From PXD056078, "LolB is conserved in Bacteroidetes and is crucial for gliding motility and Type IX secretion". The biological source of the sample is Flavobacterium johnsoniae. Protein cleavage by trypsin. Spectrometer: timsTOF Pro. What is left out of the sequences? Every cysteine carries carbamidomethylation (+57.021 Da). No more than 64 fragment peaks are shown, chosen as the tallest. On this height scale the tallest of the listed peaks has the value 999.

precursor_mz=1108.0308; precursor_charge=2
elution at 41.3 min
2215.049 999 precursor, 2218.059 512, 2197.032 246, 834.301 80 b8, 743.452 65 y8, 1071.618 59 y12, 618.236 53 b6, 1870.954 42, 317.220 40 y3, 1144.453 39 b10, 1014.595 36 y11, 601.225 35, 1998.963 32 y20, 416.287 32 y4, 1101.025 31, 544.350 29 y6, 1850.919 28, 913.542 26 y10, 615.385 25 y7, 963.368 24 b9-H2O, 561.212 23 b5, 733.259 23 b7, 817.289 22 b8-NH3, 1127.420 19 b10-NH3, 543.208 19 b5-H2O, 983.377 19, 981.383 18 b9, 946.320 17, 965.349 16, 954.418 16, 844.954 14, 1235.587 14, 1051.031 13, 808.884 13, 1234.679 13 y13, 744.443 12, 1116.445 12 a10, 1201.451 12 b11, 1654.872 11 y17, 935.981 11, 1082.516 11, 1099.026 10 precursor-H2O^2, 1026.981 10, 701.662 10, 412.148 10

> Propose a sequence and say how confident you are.
- DTENTGDTFYGTGIQAGAVLGK 99%

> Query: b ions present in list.
b5, b6, b7, b8, b9, b10 and b11.

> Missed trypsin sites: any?
No.